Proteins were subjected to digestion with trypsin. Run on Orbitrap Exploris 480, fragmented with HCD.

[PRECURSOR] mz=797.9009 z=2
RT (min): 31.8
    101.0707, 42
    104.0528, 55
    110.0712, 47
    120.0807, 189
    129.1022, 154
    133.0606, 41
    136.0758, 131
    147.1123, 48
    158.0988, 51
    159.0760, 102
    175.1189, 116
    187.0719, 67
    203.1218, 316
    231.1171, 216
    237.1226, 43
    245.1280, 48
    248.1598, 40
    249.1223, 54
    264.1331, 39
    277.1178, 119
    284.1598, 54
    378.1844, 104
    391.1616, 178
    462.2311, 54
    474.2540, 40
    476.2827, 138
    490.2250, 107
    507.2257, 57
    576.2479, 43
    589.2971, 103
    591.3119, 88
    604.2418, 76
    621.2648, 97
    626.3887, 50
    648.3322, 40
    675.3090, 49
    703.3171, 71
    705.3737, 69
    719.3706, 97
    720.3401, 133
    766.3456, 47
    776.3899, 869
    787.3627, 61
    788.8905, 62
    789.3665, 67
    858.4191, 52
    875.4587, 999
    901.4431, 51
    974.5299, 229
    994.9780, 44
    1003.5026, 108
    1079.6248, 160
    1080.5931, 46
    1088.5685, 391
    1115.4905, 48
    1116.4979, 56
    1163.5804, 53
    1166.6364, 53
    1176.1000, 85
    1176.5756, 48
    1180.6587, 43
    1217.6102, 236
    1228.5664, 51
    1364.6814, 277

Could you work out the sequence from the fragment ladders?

The precursor at m/z 797.9009, charge 2+, has a neutral mass of 1593.787 Da.

Here is the y series, read from the C-terminus and starting from water plus a proton (19.018):
y1 175.1189: +156.1011 = R
y? 476.2827: +301.1638 = an unread stretch
y? 591.3119: +115.0292 = D
y? 719.3706: +128.0587 = Q
y? 776.3899: +57.0193 = G
y? 875.4587: +99.0688 = V
y? 974.5299: +99.0712 = V
y? 1088.5685: +114.0386 = N
y? 1217.6102: +129.0417 = E
y? 1364.6814: +147.0712 = F
Whole peptide (MH+) minus the last y ion: 230.11 = maybe M + V; order not shown

b fragments, read from the N-terminus, starting with one proton (1.007):
b2 231.1171: +230.1098 = maybe E + T, or M + V; order not shown
b3 378.1844: +147.0673 = F
b4 507.2257: +129.0413 = E
b5 621.2648: +114.0391 = N
b6 720.3401: +99.0753 = V

These steps get as far as (230.1098 Da)FENVVGQD(301.1638 Da)R, leaving the gaps open.

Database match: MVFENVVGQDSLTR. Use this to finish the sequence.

The gap of 230.1098 is MV, calculated 230.109.
The gap of 301.1638 is SLT, calculated 301.164.
Whole peptide: calculated 1593.782 Da, measured 1593.787.

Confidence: 0.99
Fragment matches:
175.1189 y1
476.2827 y4
591.3119 y5
719.3706 y6
776.3899 y7
875.4587 y8
974.5299 y9
1088.5685 y10
1217.6102 y11
1364.6814 y12
231.1171 b2
378.1844 b3
507.2257 b4
621.2648 b5
720.3401 b6
604.2418 b5-NH3
703.3171 b6-NH3
858.4191 b8-H2O
203.1218 a2
788.8905 parent-H2O^2
249.1223 int. FE-CO
277.1178 int. FE
391.1616 int. FEN
101.0707 imm. Q
104.0528 imm. M
120.0807 imm. F